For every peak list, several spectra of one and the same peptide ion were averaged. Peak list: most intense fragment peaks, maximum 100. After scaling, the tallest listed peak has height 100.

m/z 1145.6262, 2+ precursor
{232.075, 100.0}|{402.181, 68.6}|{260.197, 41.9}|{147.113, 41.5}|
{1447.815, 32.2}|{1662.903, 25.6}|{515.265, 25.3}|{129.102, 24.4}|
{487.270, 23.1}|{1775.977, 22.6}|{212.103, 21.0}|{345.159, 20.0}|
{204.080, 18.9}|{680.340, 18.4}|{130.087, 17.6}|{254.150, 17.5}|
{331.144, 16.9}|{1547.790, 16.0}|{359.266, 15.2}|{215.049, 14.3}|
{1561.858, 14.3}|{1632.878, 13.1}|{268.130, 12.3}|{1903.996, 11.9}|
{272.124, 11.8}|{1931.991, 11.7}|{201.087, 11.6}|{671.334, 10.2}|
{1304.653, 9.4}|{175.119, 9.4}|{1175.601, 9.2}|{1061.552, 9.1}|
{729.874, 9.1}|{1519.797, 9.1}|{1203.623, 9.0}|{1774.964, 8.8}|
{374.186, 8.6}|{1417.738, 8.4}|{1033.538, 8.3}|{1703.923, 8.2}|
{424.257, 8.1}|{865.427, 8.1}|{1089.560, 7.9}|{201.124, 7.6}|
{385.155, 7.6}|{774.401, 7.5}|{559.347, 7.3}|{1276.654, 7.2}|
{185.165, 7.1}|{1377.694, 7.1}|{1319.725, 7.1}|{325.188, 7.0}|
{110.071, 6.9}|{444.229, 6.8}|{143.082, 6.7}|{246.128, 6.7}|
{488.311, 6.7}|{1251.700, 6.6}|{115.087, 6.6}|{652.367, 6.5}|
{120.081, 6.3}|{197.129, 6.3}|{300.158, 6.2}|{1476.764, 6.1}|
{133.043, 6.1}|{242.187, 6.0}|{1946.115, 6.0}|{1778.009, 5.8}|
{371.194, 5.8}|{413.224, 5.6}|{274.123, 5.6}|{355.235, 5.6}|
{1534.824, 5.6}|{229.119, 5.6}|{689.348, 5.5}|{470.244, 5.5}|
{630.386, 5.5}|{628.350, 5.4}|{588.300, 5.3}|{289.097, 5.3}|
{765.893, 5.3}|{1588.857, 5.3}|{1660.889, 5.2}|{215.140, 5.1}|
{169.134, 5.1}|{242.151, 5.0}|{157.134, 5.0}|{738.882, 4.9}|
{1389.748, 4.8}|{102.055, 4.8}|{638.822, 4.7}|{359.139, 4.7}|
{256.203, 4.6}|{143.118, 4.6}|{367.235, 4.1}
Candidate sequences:
  AC[Carbamidomethyl]IGIITNPVNTTVAIAAEVLK and a sodium ion in place of a proton (+21.982 Da), position not fixed by the fragments (99%)
Ion assignments: y1 at 147.113, y2 at 260.197, y3 at 359.266, y6 at 652.367, y12 at 1251.700, y14 at 1447.815, y15 at 1561.858, y16 at 1662.903, y17 at 1775.977, b2 at 232.075, b3 at 345.159, b4 at 402.181, b5 at 515.265, b6 at 628.350, b19 at 1931.991, y1-H2O at 129.102, y1-NH3 at 130.087, y2-H2O at 242.187, a2 at 204.080, a4 at 374.186, a5 at 487.270, a19 at 1903.996, internal AA-CO at 115.087, internal AA at 143.082, internal PV-CO at 169.134, internal PV at 197.129, internal TV at 201.124, internal NP at 212.103, internal IT at 215.140, internal C[Carbamidomethyl]I-CO at 246.128, internal C[Carbamidomethyl]I at 274.123, internal C[Carbamidomethyl]IG at 331.144, internal VAIA at 355.235, internal C[Carbamidomethyl]IGI at 444.229, imm C(cam) at 133.043

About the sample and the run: The sample was prepared from Escherichia coli. Fragmentation mode: HCD.